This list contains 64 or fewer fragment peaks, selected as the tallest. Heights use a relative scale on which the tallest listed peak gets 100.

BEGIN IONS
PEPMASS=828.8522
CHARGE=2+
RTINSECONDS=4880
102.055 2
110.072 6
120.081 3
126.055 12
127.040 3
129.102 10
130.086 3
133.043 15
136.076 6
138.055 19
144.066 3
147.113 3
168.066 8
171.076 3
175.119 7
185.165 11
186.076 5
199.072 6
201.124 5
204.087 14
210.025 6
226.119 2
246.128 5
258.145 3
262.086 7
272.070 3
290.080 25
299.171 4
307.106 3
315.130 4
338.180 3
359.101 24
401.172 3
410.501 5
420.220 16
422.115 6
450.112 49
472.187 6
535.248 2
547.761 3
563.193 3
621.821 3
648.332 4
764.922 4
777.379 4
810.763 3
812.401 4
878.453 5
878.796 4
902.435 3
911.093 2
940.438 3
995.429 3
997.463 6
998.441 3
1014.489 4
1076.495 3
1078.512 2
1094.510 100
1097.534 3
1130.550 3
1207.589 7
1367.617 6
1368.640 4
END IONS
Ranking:
#1 C[Carbamidomethyl]EC[Carbamidomethyl]LPGYELDSTGR (secure, 99%)
Modified residues: carbamidomethylation on C1 and carbamidomethylation on C3
Monoisotopic mass: 1655.6920 Da
Share of listed intensity explained: 55%
Bonds covered: 10 of 13
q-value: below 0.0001
Residues the ladder does not order: C1-E2, S11-G13
Explained peaks: y1 = 175.12 | y4 = 420.22 | y5 = 535.25 | y6 = 648.33 | y7 = 777.38 | y8 = 940.44 | y9 = 997.46 | y10 = 1094.51 | y10²⁺ = 547.76 | y11 = 1207.59 | y12 = 1367.62 | b2 = 290.08 | b3 = 450.11 | b4 = 563.19 | y10-H2O = 1076.50 | b2-H2O = 272.07 | a1 = 133.04 | a2 = 262.09 | a3 = 422.12 | imm(E) = 102.06 | imm(Y) = 136.08

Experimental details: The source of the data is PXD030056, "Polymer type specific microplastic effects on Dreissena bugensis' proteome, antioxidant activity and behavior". Sample from Dreissena rostriformis bugensis. Digestion of the proteins employed trypsin. Mass spectrometer used: Q Exactive HF-X.